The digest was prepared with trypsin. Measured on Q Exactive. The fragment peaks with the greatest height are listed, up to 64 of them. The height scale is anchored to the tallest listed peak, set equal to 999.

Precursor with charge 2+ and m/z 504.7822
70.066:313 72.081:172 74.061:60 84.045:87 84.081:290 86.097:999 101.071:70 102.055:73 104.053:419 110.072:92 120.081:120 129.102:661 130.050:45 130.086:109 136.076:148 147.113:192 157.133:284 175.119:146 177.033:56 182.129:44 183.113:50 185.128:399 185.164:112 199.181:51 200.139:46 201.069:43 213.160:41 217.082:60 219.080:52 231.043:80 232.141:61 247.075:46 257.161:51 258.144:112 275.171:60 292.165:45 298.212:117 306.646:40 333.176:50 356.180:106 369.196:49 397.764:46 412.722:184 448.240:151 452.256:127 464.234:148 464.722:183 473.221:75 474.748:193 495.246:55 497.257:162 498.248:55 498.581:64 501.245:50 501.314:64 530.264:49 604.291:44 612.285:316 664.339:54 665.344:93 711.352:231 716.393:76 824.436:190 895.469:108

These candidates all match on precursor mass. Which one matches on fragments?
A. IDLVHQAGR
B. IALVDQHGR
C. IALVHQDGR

B, which is IALVDQHGR. How many b and y ions does each candidate match? 4 for A, 14 for B and 12 for C.

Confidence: 99%
What each peak is: imm. L/I at 86.097; b2 at 185.128; y5 at 612.285; a2 at 157.133; y6 at 711.352; y7 at 824.436; y7^2 at 412.722; imm. V at 72.081; y4 at 497.257; y8^2 at 448.240; y1 at 175.119; b3 at 298.212; internal-LV-28 at 185.164; y8 at 895.469; y6^2 at 356.180; imm. H at 110.072; imm. Q-17 at 84.045; imm. Q at 101.071; y2 at 232.141; y3 at 369.196; internal-LV at 213.160; y5^2 at 306.646